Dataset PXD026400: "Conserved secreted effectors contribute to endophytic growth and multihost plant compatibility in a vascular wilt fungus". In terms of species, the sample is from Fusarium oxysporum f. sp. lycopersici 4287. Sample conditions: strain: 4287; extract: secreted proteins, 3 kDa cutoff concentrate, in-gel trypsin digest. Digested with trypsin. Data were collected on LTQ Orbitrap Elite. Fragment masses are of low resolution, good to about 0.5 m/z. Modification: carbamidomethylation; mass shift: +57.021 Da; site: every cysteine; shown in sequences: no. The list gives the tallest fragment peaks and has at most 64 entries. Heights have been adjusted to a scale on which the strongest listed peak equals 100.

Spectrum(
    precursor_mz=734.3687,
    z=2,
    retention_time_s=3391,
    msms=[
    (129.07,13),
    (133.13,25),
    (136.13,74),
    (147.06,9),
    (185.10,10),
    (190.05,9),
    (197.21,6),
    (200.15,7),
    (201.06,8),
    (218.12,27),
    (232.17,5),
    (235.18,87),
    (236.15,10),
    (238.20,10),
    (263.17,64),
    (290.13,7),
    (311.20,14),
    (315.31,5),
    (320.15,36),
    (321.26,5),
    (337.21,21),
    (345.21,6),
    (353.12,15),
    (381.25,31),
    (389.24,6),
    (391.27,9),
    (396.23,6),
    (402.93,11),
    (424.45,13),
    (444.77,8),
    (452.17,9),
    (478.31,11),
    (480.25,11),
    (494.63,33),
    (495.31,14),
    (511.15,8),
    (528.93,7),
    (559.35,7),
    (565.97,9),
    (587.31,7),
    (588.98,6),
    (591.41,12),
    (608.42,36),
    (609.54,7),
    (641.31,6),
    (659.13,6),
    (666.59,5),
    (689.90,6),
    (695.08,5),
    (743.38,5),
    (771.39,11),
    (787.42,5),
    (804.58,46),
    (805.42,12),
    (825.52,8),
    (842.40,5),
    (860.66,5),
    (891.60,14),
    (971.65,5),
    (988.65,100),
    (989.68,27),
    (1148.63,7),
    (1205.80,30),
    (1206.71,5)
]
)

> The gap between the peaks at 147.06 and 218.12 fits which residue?
They sit 71.06 apart, and that matches alanine (A) (residue mass 71.04).

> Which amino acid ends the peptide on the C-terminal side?
The residue is lysine (K).

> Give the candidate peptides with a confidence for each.
1. VYGCPSPVNLYAK (confidence 99%)

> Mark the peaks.
988.65: y9
235.18: a2
136.13: imm Y
263.17: b2
804.58: y7
320.15: b3
608.42: y5
381.25: y3
1205.80: y11
989.68: y9 iso1
218.12: y2
891.60: y8
805.42: y7 iso1
591.41: y5-NH3
402.93: y7++
480.25: b4
565.97: y10-H2O++
147.06: y1
200.15: y2-H2O
1148.63: y10
559.35: b5-H2O
609.54: y5 iso1
971.65: y9-NH3
787.42: y7-NH3
1206.71: y11 iso1
743.38: b7-H2O
842.40: b8-H2O
860.66: b8

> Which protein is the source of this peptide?
Uncharacterized protein (FOXG_05607, A0A0J9UVX4), residues 138 to 150.

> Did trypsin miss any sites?
No, none.

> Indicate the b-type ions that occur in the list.
b2, b3, b4 and b8.